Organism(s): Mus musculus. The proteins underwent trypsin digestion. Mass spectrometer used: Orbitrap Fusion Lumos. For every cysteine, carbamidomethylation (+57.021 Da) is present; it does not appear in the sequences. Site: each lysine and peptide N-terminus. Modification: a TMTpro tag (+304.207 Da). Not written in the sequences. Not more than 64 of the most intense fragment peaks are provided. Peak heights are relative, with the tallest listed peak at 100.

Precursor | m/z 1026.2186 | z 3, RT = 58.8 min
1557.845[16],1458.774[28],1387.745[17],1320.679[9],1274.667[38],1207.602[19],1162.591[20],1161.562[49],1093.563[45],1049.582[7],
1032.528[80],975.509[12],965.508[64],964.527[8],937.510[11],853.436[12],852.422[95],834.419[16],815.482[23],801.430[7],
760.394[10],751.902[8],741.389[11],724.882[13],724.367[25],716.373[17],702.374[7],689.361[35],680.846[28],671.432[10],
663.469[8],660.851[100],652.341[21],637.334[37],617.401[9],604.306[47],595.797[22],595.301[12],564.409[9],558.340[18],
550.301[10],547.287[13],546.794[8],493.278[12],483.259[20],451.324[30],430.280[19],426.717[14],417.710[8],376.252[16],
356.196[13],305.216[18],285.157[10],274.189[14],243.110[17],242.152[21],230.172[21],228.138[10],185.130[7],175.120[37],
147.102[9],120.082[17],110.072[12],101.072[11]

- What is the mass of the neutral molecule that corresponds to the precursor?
  3075.634 Da, which is the difference m/z − 1.00728 multiplied by 3.

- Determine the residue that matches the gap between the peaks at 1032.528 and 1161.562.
  Gap 129.034: glutamate (E), residue mass 129.043.

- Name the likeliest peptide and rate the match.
  GMGSSQLQNLGAAVAILEGCGSIQGVVR
Match confidence: near certain

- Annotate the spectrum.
  m/z 852.422: b6+
m/z 1032.528: y10+
m/z 965.508: b7+
m/z 1161.562: y11+
m/z 1093.563: b8+
m/z 1274.667: y12+
m/z 175.120: y1+
m/z 637.334: b4+
m/z 1458.774: y14+
m/z 724.367: b5+
m/z 815.482: y8+
m/z 242.152: int QL
m/z 430.280: y4+
m/z 1207.602: b9+
m/z 305.216: tag ion
m/z 558.340: y5+
m/z 1387.745: y13+
m/z 243.110: int QN
m/z 834.419: b6-H2O+
m/z 1557.845: y15+
m/z 274.189: y2+
m/z 356.196: int LQN
m/z 975.509: y9+
m/z 493.278: b2+
m/z 101.072: imm. Q
m/z 937.510: a7+
m/z 285.157: int NLG
m/z 228.138: int NL
m/z 671.432: y6+
m/z 550.301: b3+
m/z 1320.679: b10+
m/z 185.130: int AI

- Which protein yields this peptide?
  Copper chaperone for superoxide dismutase (Ccs, Q9WU84), residues 77 to 104.

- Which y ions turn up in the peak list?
  y1, y2, y4, y5, y6, y8, y9, y10, y11, y12, y13, y14 and y15.

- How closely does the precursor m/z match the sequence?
  With a calculated m/z of 1026.2116, the error comes to +6.8 ppm.

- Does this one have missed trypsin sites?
  The peptide contains none.